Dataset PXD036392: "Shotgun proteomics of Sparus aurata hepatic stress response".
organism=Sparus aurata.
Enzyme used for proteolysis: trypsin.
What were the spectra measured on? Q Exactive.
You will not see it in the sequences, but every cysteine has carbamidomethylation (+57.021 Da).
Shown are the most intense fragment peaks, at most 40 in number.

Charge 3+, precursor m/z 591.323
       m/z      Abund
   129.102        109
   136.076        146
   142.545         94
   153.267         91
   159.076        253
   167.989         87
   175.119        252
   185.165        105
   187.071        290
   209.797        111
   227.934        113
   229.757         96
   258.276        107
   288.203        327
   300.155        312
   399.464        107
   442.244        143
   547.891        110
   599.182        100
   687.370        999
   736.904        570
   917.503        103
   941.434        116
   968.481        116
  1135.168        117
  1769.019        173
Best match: DALVTSIQEELRELR
How sure: fairly confident, 90%
Lower-ranked matches: -
Modifications: none
Bond coverage: 5 of 14
Protein's organism: Sparus aurata
Peak annotations: 159.076 = a2+, 175.119 = y1+, 187.071 = b2+, 288.203 = y2+, 300.155 = b3+, 687.370 = y11++, 736.904 = y12++